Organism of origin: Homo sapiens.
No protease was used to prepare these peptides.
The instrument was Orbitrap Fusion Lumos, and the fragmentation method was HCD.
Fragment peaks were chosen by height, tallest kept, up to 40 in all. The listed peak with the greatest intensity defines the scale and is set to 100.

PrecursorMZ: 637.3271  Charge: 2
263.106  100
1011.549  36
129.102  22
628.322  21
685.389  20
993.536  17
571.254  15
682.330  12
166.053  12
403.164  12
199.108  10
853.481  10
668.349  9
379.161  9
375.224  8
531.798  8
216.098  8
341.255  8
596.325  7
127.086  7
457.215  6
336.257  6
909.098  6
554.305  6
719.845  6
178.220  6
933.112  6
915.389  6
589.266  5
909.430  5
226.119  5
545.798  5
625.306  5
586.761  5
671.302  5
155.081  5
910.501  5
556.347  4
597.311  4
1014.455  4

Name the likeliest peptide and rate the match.
KIVSQEPAGTPM[+15.9949]
Reliability: 99%

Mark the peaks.
166.053 -> y1; 199.108 -> y2-CH4SO; 216.098 -> internal SQ; 226.119 -> internal PAG; 263.106 -> y2; 341.255 -> b3; 403.164 -> y4-H2O; 545.798 -> b11-H2O++; 556.347 -> b5; 571.254 -> y6-H2O; 589.266 -> y6; 628.322 -> p-H2O++; 685.389 -> b6; 853.481 -> b8; 910.501 -> b9; 915.389 -> y9-H2O; 993.536 -> b10-H2O; 1011.549 -> b10; 1014.455 -> y10-H2O

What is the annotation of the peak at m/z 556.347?
The m/z 556.347 peak is b5, meaning the first 5 residues (KIVSQ), charge 1+.